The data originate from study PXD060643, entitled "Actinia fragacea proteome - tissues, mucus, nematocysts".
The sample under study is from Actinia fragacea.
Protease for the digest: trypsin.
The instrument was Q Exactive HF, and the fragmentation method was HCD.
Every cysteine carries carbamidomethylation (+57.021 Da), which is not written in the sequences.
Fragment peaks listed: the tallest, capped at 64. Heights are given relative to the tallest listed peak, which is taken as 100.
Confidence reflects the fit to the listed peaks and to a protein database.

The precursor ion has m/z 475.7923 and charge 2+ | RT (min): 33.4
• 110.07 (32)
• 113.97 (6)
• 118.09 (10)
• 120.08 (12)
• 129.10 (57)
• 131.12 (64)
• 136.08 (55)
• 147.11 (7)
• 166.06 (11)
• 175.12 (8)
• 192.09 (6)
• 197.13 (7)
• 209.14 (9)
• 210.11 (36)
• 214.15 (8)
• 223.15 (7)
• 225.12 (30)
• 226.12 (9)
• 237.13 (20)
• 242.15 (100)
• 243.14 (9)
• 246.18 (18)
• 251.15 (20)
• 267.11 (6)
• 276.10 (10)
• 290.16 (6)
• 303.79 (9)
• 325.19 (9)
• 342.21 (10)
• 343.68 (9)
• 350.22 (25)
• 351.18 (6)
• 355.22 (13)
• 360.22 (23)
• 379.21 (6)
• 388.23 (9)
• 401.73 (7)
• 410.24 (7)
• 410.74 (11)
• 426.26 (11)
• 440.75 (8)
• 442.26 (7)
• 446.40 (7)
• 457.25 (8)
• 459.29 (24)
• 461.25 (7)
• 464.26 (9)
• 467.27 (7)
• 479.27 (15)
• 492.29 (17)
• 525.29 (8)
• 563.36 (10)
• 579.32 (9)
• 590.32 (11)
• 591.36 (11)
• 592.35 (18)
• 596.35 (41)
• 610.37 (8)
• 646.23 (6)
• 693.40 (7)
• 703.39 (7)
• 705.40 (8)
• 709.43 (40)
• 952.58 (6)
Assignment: LQIHVNKV
P(correct): 0.99
Competing matches: none
PTMs: none
Monoisotopic mass: 949.5709 Da
Precursor error: -0.9 ppm
Bonds covered: 6 of 7
Measured neutral mass: 949.570 Da
Peptide ends: one end was not made by the enzyme
Residues the ladder does not order: L1-Q2
Peak assignments: y1 at 118.09; y2 at 246.18; y3 at 360.22; y4 at 459.29; y5 at 596.35; y6 at 709.43; y6^2+ at 355.22; b2 at 242.15; b4 at 492.29; b5 at 591.36; b6 at 705.40; y3-H2O at 342.21; y4-NH3 at 442.26; y5-NH3 at 579.32; y5-NH3^2+ at 290.16; y7-NH3^2+ at 410.74; b2-NH3 at 225.12; a2 at 214.15; a5 at 563.36; p-NH3^2+ at 467.27; int HV-CO at 209.14; int IH-CO at 223.15; int HV at 237.13; int NK at 243.14; int IH at 251.15; int IHV at 350.22; int HVN at 351.18; int QIH at 379.21; int IHVN at 464.26; int HVNK at 479.27; Imm-H at 110.07